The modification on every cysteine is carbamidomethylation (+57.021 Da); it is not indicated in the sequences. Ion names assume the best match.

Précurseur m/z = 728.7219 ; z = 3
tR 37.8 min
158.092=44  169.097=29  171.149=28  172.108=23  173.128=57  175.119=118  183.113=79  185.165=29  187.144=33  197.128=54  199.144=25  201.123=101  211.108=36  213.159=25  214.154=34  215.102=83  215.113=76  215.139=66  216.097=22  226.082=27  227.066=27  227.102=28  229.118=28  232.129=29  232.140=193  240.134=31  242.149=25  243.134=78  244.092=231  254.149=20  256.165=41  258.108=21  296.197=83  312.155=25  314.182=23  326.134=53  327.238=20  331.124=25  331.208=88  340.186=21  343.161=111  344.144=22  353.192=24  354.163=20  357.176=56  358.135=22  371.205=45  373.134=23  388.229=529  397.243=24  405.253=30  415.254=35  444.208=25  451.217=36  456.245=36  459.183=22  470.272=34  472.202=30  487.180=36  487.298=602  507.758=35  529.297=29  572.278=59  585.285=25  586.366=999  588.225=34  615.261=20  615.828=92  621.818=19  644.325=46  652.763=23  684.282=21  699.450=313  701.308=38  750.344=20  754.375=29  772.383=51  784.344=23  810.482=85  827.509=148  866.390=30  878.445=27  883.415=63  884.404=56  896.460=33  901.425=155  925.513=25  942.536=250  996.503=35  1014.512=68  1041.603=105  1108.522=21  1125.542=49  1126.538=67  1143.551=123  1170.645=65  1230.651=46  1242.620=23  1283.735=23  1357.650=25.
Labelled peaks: 175.119 is y(1); 232.140 is y(2); 331.208 is y(3); 388.229 is y(4); 487.298 is y(5); 586.366 is y(6); 699.450 is y(7); 827.509 is y(8); 942.536 is y(9); 1041.603 is y(10); 1170.645 is y(11); 1283.735 is y(12); 201.123 is b(2); 415.254 is b(4); 529.297 is b(5); 644.325 is b(6); 772.383 is b(7); 901.425 is b(8); 1014.512 is b(9); 1143.551 is b(10); 1242.620 is b(11); 1357.650 is b(12); 158.092 is y(1)-NH3; 215.113 is y(2)-NH3; 314.182 is y(3)-NH3; 371.205 is y(4)-NH3; 470.272 is y(5)-NH3; 810.482 is y(8)-NH3; 925.513 is y(9)-NH3; 183.113 is b(2)-H2O; 296.197 is b(3)-H2O; 397.243 is b(4)-H2O; 754.375 is b(7)-H2O; 883.415 is b(8)-H2O; 884.404 is b(8)-NH3; 996.503 is b(9)-H2O; 1125.542 is b(10)-H2O; 173.128 is a(2); 171.149 is VV-CO internal; 185.165 is IV-CO internal; 187.144 is TL-CO internal; 197.128 is TL-H2O internal; 199.144 is VV internal; 211.108 is EV-H2O internal; 213.159 is IV internal; 214.154 is QI-CO internal; 215.102 is VD internal; 215.139 is TL internal; 216.097 is TN internal; 229.118 is EV internal; 242.149 is QI internal; 243.134 is EL internal; 244.092 is DQ internal; 256.165 is VVG internal; 258.108 is QE internal; 326.134 is EVD-H2O internal; 331.124 is TND internal; 343.161 is VDQ internal; 344.144 is EVD internal; 357.176 is DQI internal; 358.135 is NDQ internal; 373.134 is DQE internal; 444.208 is LTND internal; 456.245 is VDQI internal; 459.183 is TNDQ internal; 472.202 is EVDQ internal; 487.180 is NDQE internal; 1126.538 is b(10)-H2O isotope
Candidate: VTLTNDQELEVDQIVVGVGR (firm, 99%)
Modifications: none | Explained intensity: 87% | Precursor neutral mass: 2183.144 Da | Residues whose order the peaks leave open: V1-T2, L3-T4

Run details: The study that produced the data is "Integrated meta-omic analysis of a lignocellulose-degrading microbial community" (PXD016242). Sample details: organism: SEM1b microbial consortium (Ruminiclostridium thermocellum, Coprothermobacter proteolyticus, Methanothermobacter thermautotrophicus and others); material: cells from culture; medium: spruce cellulose medium; time: 18 h. Digestion enzyme: trypsin. Fragment spectra were generated by HCD and measured on Q Exactive.